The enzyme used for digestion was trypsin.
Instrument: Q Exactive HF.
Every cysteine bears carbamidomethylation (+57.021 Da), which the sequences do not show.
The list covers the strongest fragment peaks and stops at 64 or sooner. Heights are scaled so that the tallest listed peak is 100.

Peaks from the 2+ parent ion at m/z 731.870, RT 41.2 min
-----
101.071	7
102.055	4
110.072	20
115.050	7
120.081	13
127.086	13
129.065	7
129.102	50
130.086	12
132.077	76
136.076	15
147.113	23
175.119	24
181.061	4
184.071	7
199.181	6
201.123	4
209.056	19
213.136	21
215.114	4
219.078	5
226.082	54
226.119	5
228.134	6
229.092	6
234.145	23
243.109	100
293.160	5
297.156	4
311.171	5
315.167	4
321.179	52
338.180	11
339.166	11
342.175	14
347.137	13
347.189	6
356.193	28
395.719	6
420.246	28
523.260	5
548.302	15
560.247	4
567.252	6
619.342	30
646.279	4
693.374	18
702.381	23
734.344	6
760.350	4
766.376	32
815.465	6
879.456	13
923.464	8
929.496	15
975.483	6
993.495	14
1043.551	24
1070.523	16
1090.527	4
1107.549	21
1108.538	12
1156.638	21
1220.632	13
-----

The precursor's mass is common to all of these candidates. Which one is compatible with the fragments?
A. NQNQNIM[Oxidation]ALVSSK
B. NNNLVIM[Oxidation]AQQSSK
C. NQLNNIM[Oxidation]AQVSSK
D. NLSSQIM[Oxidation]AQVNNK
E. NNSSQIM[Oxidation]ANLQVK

NQLNNIM[Oxidation]AQVSSK, option C. b and y ions that find a matching peak: 6 for A, 4 for B, 13 for C, 3 for D and 2 for E.

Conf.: 0.99
Annotated peaks: {"243.109": "b2", "226.082": "b2-NH3", "321.179": "y3", "129.102": "y1-H2O", "766.376": "y7", "619.342": "y6", "356.193": "b3", "420.246": "y4", "1043.551": "y10-CH4SO", "234.145": "y2", "702.381": "y7-CH4SO", "147.113": "y1", "1107.549": "y10", "1156.638": "y11-CH4SO", "548.302": "y5", "342.175": "internal-LNN", "993.495": "y9", "1220.632": "y11", "879.456": "y8", "347.137": "internal-M[Oxidation]AQ", "130.086": "y1-NH3", "339.166": "b3-NH3", "338.180": "b3-H2O", "101.071": "Imm-Q", "815.465": "y8-CH4SO", "567.252": "b5-NH3", "228.134": "internal-LN", "229.092": "internal-NN", "219.078": "internal-M[Oxidation]A", "1090.527": "y10-NH3", "215.114": "a2", "297.156": "internal-QVS-H2O", "315.167": "internal-QVS"}